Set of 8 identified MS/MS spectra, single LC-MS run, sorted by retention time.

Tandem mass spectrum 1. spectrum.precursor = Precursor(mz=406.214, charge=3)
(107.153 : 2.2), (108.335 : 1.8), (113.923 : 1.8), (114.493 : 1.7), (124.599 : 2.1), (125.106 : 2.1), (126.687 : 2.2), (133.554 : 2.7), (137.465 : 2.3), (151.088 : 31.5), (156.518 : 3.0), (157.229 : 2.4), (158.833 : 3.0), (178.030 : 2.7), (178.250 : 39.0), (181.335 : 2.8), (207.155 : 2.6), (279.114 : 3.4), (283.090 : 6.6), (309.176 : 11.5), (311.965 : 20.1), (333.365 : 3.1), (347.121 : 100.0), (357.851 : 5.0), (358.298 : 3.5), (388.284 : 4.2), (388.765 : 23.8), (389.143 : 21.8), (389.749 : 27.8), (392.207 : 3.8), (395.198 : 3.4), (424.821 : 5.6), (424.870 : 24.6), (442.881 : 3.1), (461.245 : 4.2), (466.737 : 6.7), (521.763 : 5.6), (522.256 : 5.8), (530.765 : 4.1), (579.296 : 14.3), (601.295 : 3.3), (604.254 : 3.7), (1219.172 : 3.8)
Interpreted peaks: 461.245 (y4); 309.176 (y5(2+) +R); 466.737 (y7(2+) +WE); 530.765 (y8(2+) +Q); 521.763 (b8(2+)); 522.256 (y8-NH3(2+))
Peptide candidates:
- RQWERAQSR	strong
Theoretical neutral mass: 1215.6221 Da; Cleavages seen: 5 of 8; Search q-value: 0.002; Order not shown by the fragments: W3-E4, A6-S8

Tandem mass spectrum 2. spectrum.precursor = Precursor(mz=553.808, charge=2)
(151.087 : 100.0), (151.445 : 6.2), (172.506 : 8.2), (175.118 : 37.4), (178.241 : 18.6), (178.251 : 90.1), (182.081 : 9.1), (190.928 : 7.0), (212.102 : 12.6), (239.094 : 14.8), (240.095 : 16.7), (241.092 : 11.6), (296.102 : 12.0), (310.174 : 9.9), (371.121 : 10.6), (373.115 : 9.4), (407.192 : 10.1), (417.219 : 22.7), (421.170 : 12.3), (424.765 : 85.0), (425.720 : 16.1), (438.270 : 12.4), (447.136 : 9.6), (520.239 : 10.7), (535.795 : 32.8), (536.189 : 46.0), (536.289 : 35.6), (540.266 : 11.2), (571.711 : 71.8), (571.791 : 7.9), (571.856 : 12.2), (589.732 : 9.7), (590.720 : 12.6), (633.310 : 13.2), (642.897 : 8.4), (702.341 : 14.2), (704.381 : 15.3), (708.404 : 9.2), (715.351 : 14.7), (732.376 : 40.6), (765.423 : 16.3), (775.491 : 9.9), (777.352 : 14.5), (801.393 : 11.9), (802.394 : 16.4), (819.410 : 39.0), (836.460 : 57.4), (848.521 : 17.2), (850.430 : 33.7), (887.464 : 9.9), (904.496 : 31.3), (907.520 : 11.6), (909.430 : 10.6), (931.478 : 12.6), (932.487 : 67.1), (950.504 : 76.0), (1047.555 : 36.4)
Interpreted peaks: 175.118 (y1 +R); 708.404 (y6); 765.423 (y7 +G); 836.460 (y8 +A); 950.504 (y9 +N); 633.310 (b6); 732.376 (b7 +V); 819.410 (b8 +S); 932.487 (b9 +L); 715.351 (b7-NH3); 801.393 (b8-H2O); 704.381 (a7); 904.496 (a9)
Peptide candidates:
- RNAGYAVSLR	very strong
Theoretical neutral mass: 1105.5992 Da; Cleavages seen: 8 of 9; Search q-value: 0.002; Order not shown by the fragments: Y5-A6

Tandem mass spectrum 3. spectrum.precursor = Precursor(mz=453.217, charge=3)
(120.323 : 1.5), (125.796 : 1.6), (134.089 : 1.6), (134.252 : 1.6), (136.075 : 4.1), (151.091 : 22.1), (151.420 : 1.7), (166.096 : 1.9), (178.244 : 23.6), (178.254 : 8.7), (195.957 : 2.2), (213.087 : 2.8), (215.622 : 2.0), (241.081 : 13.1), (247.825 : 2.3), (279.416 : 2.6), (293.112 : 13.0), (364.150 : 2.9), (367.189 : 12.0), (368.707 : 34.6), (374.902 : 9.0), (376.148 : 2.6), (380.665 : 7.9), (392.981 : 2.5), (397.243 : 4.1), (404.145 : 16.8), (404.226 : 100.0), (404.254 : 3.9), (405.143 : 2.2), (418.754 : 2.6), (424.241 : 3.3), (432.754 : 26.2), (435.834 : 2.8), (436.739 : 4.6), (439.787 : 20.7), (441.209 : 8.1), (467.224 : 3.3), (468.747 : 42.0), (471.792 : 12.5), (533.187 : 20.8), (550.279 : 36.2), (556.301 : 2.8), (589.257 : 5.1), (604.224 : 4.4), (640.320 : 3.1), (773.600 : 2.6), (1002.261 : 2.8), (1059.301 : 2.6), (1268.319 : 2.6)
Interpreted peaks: 467.224 (y3 +ERY); 368.707 (y5(2+) +RL); 404.226 (y6(2+) +A); 468.747 (y7(2+) +E); 550.279 (y8(2+) +Y); 367.189 (y8(3+)); 241.081 (b2-H2O); 404.145 (b3-H2O); 533.187 (b4-H2O); 604.224 (b5-H2O); 380.665 (b6-H2O(2+)); 293.112 (int EY); 364.150 (int YEA); 136.075 (immonium Y)
Peptide candidates:
- EEYEARLERY	very strong
Theoretical neutral mass: 1356.6310 Da; Cleavages seen: 5 of 9; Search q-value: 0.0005; Order not shown by the fragments: R6-L7, E8-Y10

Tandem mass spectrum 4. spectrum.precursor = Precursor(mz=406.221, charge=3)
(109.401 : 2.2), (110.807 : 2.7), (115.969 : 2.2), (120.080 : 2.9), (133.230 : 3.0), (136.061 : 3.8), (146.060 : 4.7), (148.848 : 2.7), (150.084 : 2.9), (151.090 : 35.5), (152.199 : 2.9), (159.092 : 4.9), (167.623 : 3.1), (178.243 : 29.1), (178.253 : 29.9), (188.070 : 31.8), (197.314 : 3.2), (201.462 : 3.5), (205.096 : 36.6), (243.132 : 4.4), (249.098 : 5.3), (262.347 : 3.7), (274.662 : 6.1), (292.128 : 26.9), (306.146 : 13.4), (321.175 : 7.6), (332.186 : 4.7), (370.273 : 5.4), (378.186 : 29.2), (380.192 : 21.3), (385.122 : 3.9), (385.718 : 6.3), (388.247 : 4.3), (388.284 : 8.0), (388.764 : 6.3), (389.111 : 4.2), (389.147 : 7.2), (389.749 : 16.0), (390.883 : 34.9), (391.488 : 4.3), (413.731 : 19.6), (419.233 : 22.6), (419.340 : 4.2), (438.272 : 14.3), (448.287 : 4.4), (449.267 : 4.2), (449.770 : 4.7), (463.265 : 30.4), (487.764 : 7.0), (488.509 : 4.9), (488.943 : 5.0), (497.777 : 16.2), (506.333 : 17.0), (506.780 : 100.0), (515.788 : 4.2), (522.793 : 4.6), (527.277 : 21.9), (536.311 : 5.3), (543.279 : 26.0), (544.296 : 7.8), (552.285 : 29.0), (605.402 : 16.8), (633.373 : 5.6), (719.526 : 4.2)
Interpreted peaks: 205.096 (y1 +W); 292.128 (y2 +S); 321.175 (y5(2+) +LHV); 419.233 (y7(2+) +PV); 487.764 (y8(2+) +H); 552.285 (y9(2+) +E); 243.132 (b2 +LE); 380.192 (b3 +H); 413.731 (b7(2+)); 463.265 (b8(2+) +V); 506.780 (b9(2+) +S); 543.279 (y9-H2O(2+)); 497.777 (b9-H2O(2+)); 633.373 (int PVLHVS); 159.092 (immonium W)
Peptide candidates:
- LEHPVLHVSW	very strong
Theoretical neutral mass: 1215.6400 Da; Cleavages seen: 7 of 9; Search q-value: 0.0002; Order not shown by the fragments: P4-V5, L6-H7

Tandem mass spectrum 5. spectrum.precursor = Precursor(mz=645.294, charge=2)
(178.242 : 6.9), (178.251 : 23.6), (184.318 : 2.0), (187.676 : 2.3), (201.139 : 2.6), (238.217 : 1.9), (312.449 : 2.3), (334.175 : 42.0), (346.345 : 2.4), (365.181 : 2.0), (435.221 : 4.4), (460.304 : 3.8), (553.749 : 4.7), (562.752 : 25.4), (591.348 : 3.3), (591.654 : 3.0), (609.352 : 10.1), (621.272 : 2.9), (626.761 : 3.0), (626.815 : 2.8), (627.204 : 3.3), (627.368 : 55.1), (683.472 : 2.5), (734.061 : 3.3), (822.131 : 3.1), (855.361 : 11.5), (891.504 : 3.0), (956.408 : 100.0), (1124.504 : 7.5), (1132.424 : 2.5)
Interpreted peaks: 334.175 (y3 +PAF); 435.221 (y4 +T); 855.361 (b7); 956.408 (b8 +T); 1124.504 (b10 +PA); 562.752 (b10(2+)); 553.749 (b10-H2O(2+))
Peptide candidates:
- RYADDSFTPAF	strong
Theoretical neutral mass: 1288.5724 Da; Cleavages seen: 3 of 10; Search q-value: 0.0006; Order not shown by the fragments: R1-F7, P9-A10

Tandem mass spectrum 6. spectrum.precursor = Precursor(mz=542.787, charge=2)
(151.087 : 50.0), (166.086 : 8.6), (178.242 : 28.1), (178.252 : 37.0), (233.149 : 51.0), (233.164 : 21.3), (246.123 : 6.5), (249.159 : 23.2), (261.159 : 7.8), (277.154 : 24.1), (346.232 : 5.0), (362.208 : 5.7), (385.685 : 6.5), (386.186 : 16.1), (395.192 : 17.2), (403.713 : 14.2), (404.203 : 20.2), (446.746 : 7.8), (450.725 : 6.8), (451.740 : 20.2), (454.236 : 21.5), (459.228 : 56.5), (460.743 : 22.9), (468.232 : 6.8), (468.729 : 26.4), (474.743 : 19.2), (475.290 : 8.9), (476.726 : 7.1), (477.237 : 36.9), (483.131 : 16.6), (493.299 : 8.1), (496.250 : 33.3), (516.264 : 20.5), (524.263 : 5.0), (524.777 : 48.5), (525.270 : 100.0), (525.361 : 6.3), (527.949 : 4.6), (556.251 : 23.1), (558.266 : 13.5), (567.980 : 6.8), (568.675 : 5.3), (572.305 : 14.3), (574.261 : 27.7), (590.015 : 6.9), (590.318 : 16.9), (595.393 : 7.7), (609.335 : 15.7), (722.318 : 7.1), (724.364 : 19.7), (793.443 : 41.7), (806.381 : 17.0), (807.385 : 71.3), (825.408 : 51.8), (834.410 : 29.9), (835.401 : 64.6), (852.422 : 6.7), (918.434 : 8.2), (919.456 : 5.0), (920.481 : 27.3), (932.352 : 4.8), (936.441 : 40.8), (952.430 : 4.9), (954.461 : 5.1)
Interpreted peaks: 233.149 (y2 +TL); 346.232 (y3 +L); 493.299 (y4 +F); 793.443 (y7 +GKD); 852.422 (b7); 475.290 (y4-H2O); 590.318 (y5-H2O); 459.228 (b4-H2O); 574.261 (b5-H2O); 722.318 (b6-NH3); 834.410 (b7-H2O); 835.401 (b7-NH3); 936.441 (b8-NH3); 468.232 (b8-H2O(2+)); 468.729 (b8-NH3(2+))
Peptide candidates:
- QYGKDFLTL	very strong
Theoretical neutral mass: 1083.5601 Da; Cleavages seen: 4 of 8; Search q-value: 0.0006; Order not shown by the fragments: Q1-Y2, G3-D5, T8-L9
Apparently also in the isolation window: IFTDLSSRF (2+), giving 166.086 (y1); 261.159 (b2); 362.208 (b3); 496.250 (y4); 609.335 (y5); 724.364 (y6); 825.408 (y7); 920.481 (b8)

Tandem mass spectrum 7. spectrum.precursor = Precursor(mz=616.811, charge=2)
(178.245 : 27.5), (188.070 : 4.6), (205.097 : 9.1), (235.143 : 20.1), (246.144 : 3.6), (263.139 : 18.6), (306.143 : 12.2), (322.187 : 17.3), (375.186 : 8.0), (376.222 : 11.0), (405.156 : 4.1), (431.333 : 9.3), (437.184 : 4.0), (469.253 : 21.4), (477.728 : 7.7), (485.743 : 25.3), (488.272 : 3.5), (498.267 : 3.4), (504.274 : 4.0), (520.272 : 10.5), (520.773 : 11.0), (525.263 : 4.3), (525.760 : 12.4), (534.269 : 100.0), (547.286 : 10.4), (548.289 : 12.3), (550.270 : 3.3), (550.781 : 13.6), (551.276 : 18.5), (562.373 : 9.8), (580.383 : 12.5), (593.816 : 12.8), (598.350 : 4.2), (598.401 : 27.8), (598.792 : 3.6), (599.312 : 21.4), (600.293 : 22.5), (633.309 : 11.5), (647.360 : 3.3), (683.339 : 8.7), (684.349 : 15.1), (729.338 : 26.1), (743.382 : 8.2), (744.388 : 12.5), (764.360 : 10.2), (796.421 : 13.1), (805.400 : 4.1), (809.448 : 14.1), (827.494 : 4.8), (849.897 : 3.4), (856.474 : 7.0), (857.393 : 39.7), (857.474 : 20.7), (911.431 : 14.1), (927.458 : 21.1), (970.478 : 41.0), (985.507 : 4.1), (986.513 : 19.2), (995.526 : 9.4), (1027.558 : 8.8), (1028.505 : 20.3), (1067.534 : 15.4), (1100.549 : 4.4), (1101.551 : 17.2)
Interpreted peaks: 322.187 (y2 +RF); 469.253 (y3 +F); 600.293 (y4 +M); 729.338 (y5 +E); 857.393 (y6 +Q); 970.478 (y7 +I); 485.743 (y7(2+)); 263.139 (b2 +VY); 376.222 (b3 +I); 504.274 (b4 +Q); 764.360 (b6 +EM); 911.431 (b7 +F); 1067.534 (b8 +R); 534.269 (b8(2+)); 525.263 (b8-H2O(2+)); 525.760 (b8-NH3(2+)); 235.143 (a2)
Peptide candidates:
- VYIQEMFRF	very strong
Theoretical neutral mass: 1231.6060 Da; Cleavages seen: 7 of 8; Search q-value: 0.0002; Order not shown by the fragments: V1-Y2

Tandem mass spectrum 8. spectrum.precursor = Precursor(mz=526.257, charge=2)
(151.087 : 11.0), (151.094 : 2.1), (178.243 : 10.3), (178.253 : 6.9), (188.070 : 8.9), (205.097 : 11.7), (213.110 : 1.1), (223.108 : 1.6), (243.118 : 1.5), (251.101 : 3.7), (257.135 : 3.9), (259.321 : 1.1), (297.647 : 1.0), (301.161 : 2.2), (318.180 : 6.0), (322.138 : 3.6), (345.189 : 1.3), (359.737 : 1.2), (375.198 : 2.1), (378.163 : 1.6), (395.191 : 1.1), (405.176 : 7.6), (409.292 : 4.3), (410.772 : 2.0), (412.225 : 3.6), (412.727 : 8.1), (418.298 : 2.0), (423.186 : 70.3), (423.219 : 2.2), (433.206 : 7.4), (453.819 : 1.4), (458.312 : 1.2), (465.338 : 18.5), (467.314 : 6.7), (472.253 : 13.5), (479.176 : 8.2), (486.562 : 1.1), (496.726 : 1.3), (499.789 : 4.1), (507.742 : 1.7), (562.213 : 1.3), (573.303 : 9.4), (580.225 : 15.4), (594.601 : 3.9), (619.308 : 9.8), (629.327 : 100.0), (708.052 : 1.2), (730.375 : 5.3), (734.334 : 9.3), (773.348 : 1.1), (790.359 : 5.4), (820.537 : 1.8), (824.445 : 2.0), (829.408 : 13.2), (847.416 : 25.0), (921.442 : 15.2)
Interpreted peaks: 205.097 (y1 +W); 318.180 (y2 +L); 433.206 (y3 +D); 629.327 (y5 +PV); 730.375 (y6 +T); 251.101 (b2 +SY); 322.138 (b3 +A); 423.186 (b4 +T); 619.308 (b6 +PV); 734.334 (b7 +D); 847.416 (b8 +L); 405.176 (b4-H2O); 829.408 (b8-H2O); 223.108 (a2); 395.191 (a4)
Peptide candidates:
- SYATPVDLW	very strong
Theoretical neutral mass: 1050.5022 Da; Cleavages seen: 6 of 8; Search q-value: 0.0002; Order not shown by the fragments: S1-Y2, P5-V6

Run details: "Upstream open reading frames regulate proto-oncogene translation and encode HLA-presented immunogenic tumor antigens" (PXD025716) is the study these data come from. organism=Homo sapiens. Sample conditions: material: CD34-enriched hematopoietic progenitor cells from mobilized blood; clinical group: benign (no hematological malignancy); extract: HLA class I peptides (W6/32 immunoaffinity); method: nano-LC-MS/MS, Orbitrap Fusion Lumos, CID, positive. The spectra come from peptides that were not subjected to protease digestion. Note that fragmentation was by CID.